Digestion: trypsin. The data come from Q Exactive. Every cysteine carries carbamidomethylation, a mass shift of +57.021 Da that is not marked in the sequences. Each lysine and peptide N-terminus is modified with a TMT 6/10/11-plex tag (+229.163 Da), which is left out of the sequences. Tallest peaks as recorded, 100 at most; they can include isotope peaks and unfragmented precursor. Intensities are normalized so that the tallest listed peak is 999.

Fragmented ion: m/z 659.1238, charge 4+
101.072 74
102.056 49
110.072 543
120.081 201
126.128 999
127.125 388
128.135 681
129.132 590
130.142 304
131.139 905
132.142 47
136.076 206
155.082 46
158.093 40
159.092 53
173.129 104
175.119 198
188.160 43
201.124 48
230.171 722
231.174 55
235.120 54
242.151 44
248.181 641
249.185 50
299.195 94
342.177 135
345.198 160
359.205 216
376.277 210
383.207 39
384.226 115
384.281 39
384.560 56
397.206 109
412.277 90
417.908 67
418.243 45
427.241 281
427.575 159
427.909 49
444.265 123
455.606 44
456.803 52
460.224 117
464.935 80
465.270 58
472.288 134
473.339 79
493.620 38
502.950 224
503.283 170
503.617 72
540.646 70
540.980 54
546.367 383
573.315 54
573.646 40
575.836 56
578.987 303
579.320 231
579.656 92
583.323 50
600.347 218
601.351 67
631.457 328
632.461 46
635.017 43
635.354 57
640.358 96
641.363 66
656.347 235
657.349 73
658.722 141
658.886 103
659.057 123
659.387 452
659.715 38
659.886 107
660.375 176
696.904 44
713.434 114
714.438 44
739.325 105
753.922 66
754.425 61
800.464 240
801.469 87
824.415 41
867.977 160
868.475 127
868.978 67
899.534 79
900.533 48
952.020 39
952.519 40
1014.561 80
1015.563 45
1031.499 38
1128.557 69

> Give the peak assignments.
175.119 y1+
359.205 y3+
472.288 y4+
600.347 y5+
713.434 y6+
800.464 y7+
899.534 y8+
1014.561 y9+
345.198 b1+
444.265 b2+
656.347 b4+
397.206 b5++
575.836 b6++
384.226 b6+++
640.358 b7++
427.241 b7+++
696.904 b8++
464.935 b8+++
753.922 b9++
502.950 b9+++
540.646 b10+++
867.977 b11++
578.987 b11+++
158.093 y1-NH3+
342.177 y3-NH3+
583.323 y5-NH3+
952.020 b13-H2O++
173.129 internal SI-CO
201.124 internal SI
242.151 internal IQ
714.438 internal KELN
101.072 Imm-Q
102.056 Imm-E
110.072 Imm-H
230.171 cleaved tag
126.128 reporter
127.125 reporter
128.135 reporter
129.132 reporter
130.142 reporter
131.139 reporter
132.142 reporter isotope
231.174 cleaved tag isotope
384.560 b6+++ isotope
427.575 b7+++ isotope
427.909 b7+++ 2nd isotope
465.270 b8+++ isotope
503.283 b9+++ isotope
503.617 b9+++ 2nd isotope
540.980 b10+++ isotope
579.320 b11+++ isotope
579.656 b11+++ 2nd isotope
601.351 y5+ isotope
657.349 b4+ isotope
754.425 b9++ isotope
801.469 y7+ isotope
868.475 b11++ isotope
868.978 b11++ 2nd isotope
900.533 y8+ isotope
952.519 b13-H2O++ isotope
1015.563 y9+ isotope

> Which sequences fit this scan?
DVPDHKELNLDVSIQLPSR
Confidence: 99%
Other contenders: none in contention

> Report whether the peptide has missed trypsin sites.
Total missed: 1 (after K6).

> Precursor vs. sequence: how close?
The calculated m/z comes out at 659.1220, for an error of +2.7 ppm.

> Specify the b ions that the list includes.
b1, b2, b4, b5, b6, b7, b8, b9, b10 and b11.

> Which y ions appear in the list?
y1, y3, y4, y5, y6, y7, y8 and y9.